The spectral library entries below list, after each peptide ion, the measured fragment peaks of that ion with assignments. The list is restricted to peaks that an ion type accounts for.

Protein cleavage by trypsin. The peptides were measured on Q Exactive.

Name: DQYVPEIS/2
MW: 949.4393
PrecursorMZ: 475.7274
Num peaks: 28
136.076 12 Imm-Y
169.133 4 int(VP-CO)
197.129 7 int(VP)
199.108 11 int(PE-CO)
201.123 9 y2-H2O
215.139 5 int(EI-CO)
216.098 3 a2
219.133 6 y2
225.123 1 int(EI-H2O)
226.082 6 b2-H2O
227.066 8 b2-NH3
227.102 31 int(PE)
235.144 6 int(YV-CO)
243.134 2 int(EI)
244.093 100 b2
263.139 17 int(YV)
292.130 1 int(QY)
326.170 2 int(VPE)
340.187 5 int(PEI)
379.162 3 a3
389.145 3 b3-H2O
390.125 3 b3-NH3
407.156 55 b3
427.219 1 y4-H2O
445.231 2 y4
478.230 4 a4
489.192 2 b4-NH3
506.224 7 b4
Confidence in the match: 0.85

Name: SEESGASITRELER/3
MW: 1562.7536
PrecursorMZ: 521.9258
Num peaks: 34
129.066 4 int(GA)
145.061 7 int(SG)
158.092 6 y1-NH3
173.128 14 int(SI-CO)
175.119 49 y1
189.087 100 a2
199.071 10 b2-H2O
201.123 10 int(SI)
215.138 3 int(IT)
216.098 9 int(SGA)
217.082 54 b2
256.092 5 int(ESG-H2O)
274.103 3 int(ESG)
303.129 3 int(SGAS)
304.162 3 y2
328.114 4 b3-H2O
402.222 5 y6^2
417.247 10 y3
458.764 4 y7^2
502.281 17 y8^2
537.800 9 y9^2
546.287 8 y4
566.309 24 y10^2
600.817 4 y11-H2O^2
601.319 4 y11-H2O^2 isotope
609.825 63 y11^2
665.342 19 y12-H2O^2
674.346 63 y12^2
685.364 5 y5-NH3
729.860 4 y13-H2O^2
786.409 22 y6-NH3
899.495 8 y7-NH3
986.524 10 y8-NH3
1114.577 3 y10-NH3
Confidence in the match: 0.99